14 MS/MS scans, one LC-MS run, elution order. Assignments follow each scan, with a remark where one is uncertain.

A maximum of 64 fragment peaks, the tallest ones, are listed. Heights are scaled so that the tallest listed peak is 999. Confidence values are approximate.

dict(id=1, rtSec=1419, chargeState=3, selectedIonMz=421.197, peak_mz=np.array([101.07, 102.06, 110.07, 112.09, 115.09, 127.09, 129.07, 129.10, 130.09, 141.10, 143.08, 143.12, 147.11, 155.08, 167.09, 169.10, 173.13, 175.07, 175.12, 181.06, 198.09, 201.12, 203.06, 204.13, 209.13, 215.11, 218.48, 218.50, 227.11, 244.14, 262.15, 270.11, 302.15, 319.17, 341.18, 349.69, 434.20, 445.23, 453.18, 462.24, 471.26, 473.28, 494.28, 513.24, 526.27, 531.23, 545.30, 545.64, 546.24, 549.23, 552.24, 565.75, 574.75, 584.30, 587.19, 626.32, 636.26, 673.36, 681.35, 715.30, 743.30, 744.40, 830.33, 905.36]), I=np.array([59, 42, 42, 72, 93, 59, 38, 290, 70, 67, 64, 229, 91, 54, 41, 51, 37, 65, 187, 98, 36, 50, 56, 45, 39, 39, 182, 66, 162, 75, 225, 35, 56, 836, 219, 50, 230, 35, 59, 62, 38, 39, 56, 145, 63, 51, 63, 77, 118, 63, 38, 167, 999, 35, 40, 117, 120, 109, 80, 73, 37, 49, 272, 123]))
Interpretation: ISRPGDSDD[Carbamidomethyl]SR - 65%; or another sequence or form - 35%
Observed mass: 1260.569 Da
Marked peaks: Imm-R-NH3 (112.09), a2 (173.13), y1 (175.12), b2 (201.12), y2-H2O (244.14), y2 (262.15), internal PGD (270.11), y3 (434.20), y8 2+ (453.18), y9 2+ (531.23), y4 (549.23), y10-H2O 2+ (565.75), y10 2+ (574.75), b6 (626.32), y5 (636.26), y8 (905.36)

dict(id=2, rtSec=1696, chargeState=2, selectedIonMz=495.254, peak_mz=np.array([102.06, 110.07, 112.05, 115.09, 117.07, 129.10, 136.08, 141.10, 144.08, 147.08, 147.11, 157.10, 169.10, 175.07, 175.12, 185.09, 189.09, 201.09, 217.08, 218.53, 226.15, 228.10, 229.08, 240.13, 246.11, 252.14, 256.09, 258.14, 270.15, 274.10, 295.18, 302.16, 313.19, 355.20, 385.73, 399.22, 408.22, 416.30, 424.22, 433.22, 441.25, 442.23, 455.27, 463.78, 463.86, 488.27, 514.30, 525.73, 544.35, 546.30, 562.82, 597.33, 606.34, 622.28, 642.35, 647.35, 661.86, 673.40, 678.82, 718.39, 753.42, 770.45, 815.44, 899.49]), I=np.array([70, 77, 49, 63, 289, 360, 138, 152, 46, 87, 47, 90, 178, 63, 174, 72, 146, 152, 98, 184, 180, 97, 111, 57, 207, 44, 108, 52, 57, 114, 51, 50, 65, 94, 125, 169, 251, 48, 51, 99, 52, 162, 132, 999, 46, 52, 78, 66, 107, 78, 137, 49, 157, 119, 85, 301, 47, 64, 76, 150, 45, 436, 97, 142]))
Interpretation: SSPATAD[Carbamidomethyl]KR - 60%; or SSPATADK[Carbamidomethyl]R - 10%; or another sequence or form - 30%
The peaks do not settle the modification site.
Observed mass: 988.493 Da
Marked peaks, assuming the first: a2 (147.08), b2 (175.07), y1 (175.12), y7-H2O 2+ (399.22), y7 2+ (408.22), y4 (546.30), y5 (647.35), y6 (718.39), y7 (815.44)

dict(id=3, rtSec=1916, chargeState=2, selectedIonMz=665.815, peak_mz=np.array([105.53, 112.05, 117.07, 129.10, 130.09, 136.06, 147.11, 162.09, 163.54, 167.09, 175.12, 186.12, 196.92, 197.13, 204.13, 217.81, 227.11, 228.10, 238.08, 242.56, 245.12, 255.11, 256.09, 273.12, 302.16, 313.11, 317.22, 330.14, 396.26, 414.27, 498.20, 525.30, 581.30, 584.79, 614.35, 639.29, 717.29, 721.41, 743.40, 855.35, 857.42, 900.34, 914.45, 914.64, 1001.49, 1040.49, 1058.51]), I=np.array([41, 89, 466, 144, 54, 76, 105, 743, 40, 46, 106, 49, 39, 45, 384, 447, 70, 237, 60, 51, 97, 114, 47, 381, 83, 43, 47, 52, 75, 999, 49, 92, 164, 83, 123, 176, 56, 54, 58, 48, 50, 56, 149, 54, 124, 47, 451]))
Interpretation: [Carbamidomethyl]-SQGSGNEAEPLGK - 60%; or another sequence or form - 40%
Observed mass: 1329.615 Da
Marked peaks: a1 (117.07), y1-H2O (129.10), y1-NH3 (130.09), y1 (147.11), y2-H2O (186.12), y2 (204.13), a2 (245.12), b2-H2O (255.11), b2-NH3 (256.09), b2 (273.12), b3-NH3 (313.11), y3 (317.22), b3 (330.14), y4-H2O (396.26), y4 (414.27), y5-H2O (525.30), y12-H2O 2+ (584.79), y6 (614.35), b7 (717.29), y7 (743.40), y9 (914.45), y10 (1001.49), y11-H2O (1040.49), y11 (1058.51)

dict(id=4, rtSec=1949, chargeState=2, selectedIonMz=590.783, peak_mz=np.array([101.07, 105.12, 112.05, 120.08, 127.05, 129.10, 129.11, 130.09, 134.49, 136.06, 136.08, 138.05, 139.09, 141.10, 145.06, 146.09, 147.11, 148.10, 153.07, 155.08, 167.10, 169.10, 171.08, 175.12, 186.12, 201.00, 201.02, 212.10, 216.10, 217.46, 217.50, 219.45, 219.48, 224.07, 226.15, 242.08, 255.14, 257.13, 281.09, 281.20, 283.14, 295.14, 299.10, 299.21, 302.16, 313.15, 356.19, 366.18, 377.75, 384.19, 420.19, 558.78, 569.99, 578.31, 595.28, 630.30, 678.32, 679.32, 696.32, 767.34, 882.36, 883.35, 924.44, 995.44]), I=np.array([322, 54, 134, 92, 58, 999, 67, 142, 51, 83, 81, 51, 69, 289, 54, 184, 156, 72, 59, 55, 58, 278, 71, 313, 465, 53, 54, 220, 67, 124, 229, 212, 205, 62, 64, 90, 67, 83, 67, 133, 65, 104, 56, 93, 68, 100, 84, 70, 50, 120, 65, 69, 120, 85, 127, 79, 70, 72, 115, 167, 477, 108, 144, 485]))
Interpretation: GKLDD[Carbamidomethyl]YQER - 70%; or another sequence or form - 30%
Observed mass: 1179.551 Da
Marked peaks: Imm-Q (101.07), Imm-R (129.11), Imm-Y (136.08), b2-NH3 (169.10), y1 (175.12), b2 (186.12), b3-H2O (281.20), b3 (299.21), y4 (595.28), y5 (767.34), y6 (882.36), y7 (995.44)

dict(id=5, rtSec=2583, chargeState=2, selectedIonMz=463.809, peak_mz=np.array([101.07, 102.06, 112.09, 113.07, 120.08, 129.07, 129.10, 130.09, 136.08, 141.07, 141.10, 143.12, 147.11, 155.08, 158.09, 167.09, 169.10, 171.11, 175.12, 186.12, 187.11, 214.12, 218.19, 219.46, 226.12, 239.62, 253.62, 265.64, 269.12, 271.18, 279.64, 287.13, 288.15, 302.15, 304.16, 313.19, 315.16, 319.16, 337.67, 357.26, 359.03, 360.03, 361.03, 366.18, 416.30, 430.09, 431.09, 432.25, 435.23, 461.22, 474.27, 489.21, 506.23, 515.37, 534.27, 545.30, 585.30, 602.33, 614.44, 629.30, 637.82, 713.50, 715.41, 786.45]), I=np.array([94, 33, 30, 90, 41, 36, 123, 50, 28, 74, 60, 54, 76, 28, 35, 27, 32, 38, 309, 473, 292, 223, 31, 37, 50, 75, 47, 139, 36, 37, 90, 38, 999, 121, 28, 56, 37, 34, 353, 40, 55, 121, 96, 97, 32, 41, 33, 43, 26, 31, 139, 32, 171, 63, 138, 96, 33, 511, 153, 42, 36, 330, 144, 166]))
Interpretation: [Carbamidomethyl]-GVVVVIKR - 60%; or another sequence or form - 40%
Observed mass: 925.603 Da
Marked peaks: Imm-R-NH3 (112.09), y1-NH3 (158.09), y1 (175.12), a2 (186.12), b2 (214.12), b3 (313.19), y6 2+ (357.26), y3 (416.30), y4 (515.37), y5 (614.44), y6 (713.50)

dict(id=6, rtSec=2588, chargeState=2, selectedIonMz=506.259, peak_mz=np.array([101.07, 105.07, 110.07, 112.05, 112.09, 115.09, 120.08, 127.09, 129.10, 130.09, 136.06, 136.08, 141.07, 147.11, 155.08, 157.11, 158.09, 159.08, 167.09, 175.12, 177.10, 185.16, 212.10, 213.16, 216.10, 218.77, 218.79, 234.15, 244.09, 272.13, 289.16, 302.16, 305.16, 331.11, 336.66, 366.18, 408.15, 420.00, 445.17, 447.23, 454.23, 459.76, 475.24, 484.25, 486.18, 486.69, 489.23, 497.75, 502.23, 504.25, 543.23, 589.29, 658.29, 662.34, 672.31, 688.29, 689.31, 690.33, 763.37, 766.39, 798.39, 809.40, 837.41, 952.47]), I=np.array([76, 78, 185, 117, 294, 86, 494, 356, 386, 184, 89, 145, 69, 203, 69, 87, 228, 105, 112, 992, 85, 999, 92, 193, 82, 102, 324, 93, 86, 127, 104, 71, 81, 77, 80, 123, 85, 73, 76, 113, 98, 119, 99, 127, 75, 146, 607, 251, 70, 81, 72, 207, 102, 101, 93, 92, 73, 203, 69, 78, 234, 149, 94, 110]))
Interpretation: [Carbamidomethyl]-RGGFNTFR - 45%; or another sequence or form - 55%
Observed mass: 1010.503 Da
Marked peaks: Imm-R-NH3 (112.09), Imm-F (120.08), y1-H2O (157.11), y1-NH3 (158.09), y1 (175.12), y2-NH3 (305.16), b6-H2O 2+ (336.66), b4 (475.24), p-NH3 2+ (497.75), b5 (589.29), a6 (662.34), b6 (690.33), y7 (798.39)

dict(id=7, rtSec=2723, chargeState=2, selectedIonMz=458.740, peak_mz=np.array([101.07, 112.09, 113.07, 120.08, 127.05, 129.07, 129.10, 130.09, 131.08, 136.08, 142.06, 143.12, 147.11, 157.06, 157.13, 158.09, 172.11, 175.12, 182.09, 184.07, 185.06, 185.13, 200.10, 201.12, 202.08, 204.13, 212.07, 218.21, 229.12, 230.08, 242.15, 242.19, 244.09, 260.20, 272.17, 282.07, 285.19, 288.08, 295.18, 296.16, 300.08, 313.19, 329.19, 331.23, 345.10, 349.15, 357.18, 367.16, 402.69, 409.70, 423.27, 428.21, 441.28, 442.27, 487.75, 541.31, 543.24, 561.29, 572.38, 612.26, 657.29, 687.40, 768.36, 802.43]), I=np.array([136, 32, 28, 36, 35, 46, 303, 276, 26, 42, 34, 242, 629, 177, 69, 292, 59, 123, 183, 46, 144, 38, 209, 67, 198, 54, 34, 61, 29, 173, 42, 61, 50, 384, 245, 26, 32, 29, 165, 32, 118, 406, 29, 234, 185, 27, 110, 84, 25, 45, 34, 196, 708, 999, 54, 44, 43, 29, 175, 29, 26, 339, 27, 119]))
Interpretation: [Carbamidomethyl]-GDDLQAIK - 85%; or another sequence or form - 15%
Elemental formula: C38H65N11O15
Matched intensity: 69%
Observed mass: 915.465 Da
Residues whose order the peaks leave open: L4-Q5
Marked peaks: Imm-Q (101.07), y1-H2O (129.10), y1-NH3 (130.09), y1 (147.11), internal AI-CO (157.13), internal QA-CO (172.11), internal AI (185.13), internal QA (200.10), internal DL-CO (201.12), a2 (202.08), b2-H2O (212.07), internal DL (229.12), b2 (230.08), internal LQ (242.15), y2-H2O (242.19), y2 (260.20), internal LQA (313.19), y3 (331.23), b3 (345.10), internal DLQ (357.18), internal DLQA (428.21), y4-H2O (441.28), y4-NH3 (442.27), y5 (572.38), b6 (657.29), y6 (687.40), y7 (802.43)

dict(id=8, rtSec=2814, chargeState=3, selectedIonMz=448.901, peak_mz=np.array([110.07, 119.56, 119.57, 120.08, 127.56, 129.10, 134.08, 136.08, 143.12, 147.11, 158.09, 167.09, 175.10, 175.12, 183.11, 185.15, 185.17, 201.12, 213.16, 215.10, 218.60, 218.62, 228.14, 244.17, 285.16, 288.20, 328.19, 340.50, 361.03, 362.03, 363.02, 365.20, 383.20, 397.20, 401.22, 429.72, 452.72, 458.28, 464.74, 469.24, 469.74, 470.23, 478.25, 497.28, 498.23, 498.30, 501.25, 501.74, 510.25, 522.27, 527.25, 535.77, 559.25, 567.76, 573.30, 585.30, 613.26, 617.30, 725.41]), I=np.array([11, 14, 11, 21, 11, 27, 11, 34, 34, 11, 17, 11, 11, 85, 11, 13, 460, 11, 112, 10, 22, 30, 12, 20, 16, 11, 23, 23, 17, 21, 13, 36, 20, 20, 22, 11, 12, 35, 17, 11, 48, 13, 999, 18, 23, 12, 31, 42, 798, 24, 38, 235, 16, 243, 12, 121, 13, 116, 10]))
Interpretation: unassigned
Observed mass: 1343.681 Da

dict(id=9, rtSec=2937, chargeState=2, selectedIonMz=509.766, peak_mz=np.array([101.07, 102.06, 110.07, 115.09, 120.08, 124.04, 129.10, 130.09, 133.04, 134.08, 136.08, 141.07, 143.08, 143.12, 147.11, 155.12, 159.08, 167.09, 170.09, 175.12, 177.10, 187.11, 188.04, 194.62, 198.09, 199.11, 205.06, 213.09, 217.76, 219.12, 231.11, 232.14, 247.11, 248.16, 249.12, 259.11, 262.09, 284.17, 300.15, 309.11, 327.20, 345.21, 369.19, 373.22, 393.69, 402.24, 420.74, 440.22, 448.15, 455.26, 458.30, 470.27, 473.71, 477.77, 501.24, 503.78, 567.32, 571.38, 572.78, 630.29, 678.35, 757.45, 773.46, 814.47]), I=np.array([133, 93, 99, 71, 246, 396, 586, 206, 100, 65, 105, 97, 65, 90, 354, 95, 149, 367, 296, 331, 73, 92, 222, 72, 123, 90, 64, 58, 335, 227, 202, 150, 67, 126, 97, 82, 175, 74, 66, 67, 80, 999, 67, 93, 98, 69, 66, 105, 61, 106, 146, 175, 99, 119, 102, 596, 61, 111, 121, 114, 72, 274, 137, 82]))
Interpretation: GM[Oxidation]GE[Carbamidomethyl]LLPTK - 70%; or [Carbamidomethyl]-GM[Oxidation]GELLPTK - 5%; or another sequence or form - 25%
The peaks do not settle the modification site.
Observed mass: 1017.517 Da
Marked peaks, assuming the first: y1-H2O (129.10), y1-NH3 (130.09), b2-CH4SO (141.07), y1 (147.11), b3-CH4SO (198.09), b2 (205.06), y2 (248.16), b3 (262.09), y3-H2O (327.20), y3 (345.21), b4 (448.15), y4 (458.30), p-CH4SO 2+ (477.77), y5 (571.38), y6 (757.45), y7 (814.47)

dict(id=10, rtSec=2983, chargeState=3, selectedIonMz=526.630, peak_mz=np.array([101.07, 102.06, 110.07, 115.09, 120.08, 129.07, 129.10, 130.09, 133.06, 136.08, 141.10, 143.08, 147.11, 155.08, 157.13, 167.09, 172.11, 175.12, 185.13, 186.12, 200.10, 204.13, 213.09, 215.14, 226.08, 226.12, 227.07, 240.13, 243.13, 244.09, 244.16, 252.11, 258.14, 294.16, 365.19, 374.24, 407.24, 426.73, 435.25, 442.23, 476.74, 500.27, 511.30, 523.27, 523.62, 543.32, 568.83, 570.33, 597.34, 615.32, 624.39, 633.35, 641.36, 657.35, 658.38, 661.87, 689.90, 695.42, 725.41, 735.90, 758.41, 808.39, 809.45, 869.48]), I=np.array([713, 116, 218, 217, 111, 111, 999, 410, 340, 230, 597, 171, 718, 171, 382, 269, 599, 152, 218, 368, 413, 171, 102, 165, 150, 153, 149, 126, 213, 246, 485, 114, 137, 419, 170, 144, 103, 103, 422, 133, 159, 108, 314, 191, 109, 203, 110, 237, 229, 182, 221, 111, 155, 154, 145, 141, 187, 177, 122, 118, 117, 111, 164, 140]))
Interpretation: [Carbamidomethyl]-KAALEAQNALHNIK - 50%; or K[Carbamidomethyl]AALEAQNALHNIK - 15%; or KAALE[Carbamidomethyl]AQNALHNIK - 5%; or another sequence or form - 30%
The peaks do not settle the modification site.
Observed mass: 1576.868 Da
Marked peaks, assuming the first: Imm-Q (101.07), Imm-E (102.06), Imm-H (110.07), b2-H2O 2+ (120.08), y1-H2O (129.10), y1-NH3 (130.09), y1 (147.11), b1 (186.12), b2-NH3 (240.13), internal LHN (365.19), y3 (374.24), b8 2+ (442.23), y4 (511.30), b5 (570.33), y5 (624.39), b6 (641.36), y6 (695.42), y7 (809.45)

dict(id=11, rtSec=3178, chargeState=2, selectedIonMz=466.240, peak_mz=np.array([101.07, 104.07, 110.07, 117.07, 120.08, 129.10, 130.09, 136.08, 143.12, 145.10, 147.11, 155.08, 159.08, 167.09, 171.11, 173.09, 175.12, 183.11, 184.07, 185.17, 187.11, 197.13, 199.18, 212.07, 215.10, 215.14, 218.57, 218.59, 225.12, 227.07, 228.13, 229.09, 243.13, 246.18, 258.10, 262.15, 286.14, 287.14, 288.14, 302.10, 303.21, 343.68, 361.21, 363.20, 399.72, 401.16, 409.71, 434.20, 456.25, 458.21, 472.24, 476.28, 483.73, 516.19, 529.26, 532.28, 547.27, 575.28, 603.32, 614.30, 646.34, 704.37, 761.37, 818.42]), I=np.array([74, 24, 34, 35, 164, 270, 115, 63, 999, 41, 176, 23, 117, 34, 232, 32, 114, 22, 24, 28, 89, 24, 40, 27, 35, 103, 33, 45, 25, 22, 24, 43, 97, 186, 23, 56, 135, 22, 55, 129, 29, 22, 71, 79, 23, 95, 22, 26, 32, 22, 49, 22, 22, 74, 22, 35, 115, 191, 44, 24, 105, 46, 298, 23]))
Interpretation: GLDVE[Carbamidomethyl]DVK - 75%; or another sequence or form - 25%
Observed mass: 930.465 Da
Marked peaks: y1-H2O (129.10), y1-NH3 (130.09), a2 (143.12), y1 (147.11), b2 (171.11), internal DV-CO (187.11), internal DV (215.10), y2 (246.18), b3 (286.14), internal E[Carbamidomethyl]D (302.10), y3 (361.21), internal DVE[Carbamidomethyl] (401.16), internal DVE[Carbamidomethyl]D (516.19), y4-H2O (529.26), y4 (547.27), y5 (646.34), y6 (761.37)

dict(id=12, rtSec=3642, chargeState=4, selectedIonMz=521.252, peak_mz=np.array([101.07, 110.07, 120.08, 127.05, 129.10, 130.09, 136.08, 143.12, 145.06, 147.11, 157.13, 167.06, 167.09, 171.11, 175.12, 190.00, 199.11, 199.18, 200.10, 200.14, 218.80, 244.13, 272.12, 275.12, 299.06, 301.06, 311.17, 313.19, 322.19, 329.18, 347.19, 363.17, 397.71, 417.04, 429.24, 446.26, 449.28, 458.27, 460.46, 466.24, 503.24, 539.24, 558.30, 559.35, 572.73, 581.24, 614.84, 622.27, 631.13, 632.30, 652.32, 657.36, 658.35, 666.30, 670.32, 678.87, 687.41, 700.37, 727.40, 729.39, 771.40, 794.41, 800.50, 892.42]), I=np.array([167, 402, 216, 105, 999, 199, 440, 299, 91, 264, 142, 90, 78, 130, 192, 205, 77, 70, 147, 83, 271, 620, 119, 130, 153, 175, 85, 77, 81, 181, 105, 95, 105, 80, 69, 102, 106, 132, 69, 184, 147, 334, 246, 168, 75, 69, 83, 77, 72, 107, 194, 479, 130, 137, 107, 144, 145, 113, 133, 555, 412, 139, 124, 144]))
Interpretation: VAQSIEDHH[Carbamidomethyl]QEVIGFC[Carbamidomethyl]R - 15%; or VAQSIEDH[Carbamidomethyl]HQEVIGFC[Carbamidomethyl]R - 15%; or VAQSIEDHHQE[Carbamidomethyl]VIGFC[Carbamidomethyl]R - 5%; or another sequence or form - 65%
The peaks do not settle the modification site.
Observed mass: 2080.979 Da
Marked peaks, assuming the first: Imm-Q (101.07), Imm-H (110.07), Imm-F (120.08), a2 (143.12), b2 (171.11), y1 (175.12), y4 (539.24), b11 2+ (666.30), y10 2+ (670.32), y14 2+ (892.42)

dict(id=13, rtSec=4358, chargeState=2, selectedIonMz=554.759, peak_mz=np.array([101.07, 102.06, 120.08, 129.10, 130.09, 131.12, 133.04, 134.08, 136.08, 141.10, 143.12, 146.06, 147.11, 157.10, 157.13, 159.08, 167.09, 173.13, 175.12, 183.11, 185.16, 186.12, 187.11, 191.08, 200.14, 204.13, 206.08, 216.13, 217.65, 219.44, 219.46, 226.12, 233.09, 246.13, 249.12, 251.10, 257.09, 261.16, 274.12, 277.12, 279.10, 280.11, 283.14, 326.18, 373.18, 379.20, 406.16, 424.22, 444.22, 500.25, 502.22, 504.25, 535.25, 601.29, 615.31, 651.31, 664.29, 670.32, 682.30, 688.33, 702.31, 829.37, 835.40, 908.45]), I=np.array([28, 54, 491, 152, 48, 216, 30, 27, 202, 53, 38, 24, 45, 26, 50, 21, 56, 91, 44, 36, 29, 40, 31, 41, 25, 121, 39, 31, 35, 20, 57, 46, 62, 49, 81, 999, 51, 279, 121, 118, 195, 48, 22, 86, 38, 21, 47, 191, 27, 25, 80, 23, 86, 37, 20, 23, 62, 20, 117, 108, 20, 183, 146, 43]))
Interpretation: LC[Carbamidomethyl]FSTSSH[Carbamidomethyl]L - 75%; or another sequence or form - 25%
Observed mass: 1107.503 Da
Marked peaks: Imm-F (120.08), Imm-C(cam) (133.04), a2 (246.13), b2 (274.12), y2 (326.18), y4 (500.25), y5 (601.29), y6-H2O (670.32), y6 (688.33), y7 (835.40)

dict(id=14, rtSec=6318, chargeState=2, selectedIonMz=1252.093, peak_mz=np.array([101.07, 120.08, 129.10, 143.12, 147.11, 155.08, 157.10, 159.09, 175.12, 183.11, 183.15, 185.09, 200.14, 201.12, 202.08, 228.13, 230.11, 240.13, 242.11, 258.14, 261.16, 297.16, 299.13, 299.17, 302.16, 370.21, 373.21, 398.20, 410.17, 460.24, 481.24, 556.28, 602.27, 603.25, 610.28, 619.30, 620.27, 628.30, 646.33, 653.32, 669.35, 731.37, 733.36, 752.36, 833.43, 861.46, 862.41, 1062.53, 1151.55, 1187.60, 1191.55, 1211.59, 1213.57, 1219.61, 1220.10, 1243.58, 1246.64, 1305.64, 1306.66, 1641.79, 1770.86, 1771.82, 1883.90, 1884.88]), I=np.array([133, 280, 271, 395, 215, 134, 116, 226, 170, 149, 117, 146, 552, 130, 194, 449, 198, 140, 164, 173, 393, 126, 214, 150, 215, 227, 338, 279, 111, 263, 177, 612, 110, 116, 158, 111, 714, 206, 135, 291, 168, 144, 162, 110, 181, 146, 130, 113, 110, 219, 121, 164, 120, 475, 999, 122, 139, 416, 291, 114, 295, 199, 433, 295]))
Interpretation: IRE[Carbamidomethyl]YFGGFGEVESIELPM[Oxidation]DNK - 15%; or [Carbamidomethyl]-IREYFGGFGEVESIELPM[Oxidation]DNK - 15%; or IREYFGGFGE[Carbamidomethyl]VESIELPM[Oxidation]DNK - 5%; or another sequence or form - 65%
The peaks do not settle the modification site.
Observed mass: 2502.171 Da
Marked peaks, assuming the first: Imm-F (120.08), y1-H2O (129.10), y1 (147.11), y2 (261.16), y5-CH4SO (556.28), y5-H2O (602.27), y5-NH3 (603.25), y5 (620.27), y6 (733.36), y7 (862.41), y9 (1062.53), y10 (1191.55), b10 (1213.57), p-CH4SO 2+ (1220.10), p-NH3 2+ (1243.58), b14 (1641.79), b15 (1770.86), b16 (1883.90), y17 (1884.88)

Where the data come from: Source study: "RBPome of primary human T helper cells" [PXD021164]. The sample under study is from Homo sapiens. The study maps RNA-binding proteins (the RBPome) of primary T helper cells by UV crosslinking followed by oligo-dT RNA interactome capture and orthogonal organic phase separation. This human RNA interactome capture subset compares UV-crosslinked with non-crosslinked CD4+ T cell blasts cultured under TH0 conditions from separate donors, plus one induced regulatory T cell sample. Sample conditions: material: CD4+ T helper cells (TH0 culture); treatment: UV crosslinking; extract: oligo-dT RNA interactome capture eluate, RNase treated. Digestion: trypsin. The spectra come from Q Exactive HF, and fragmentation was by HCD.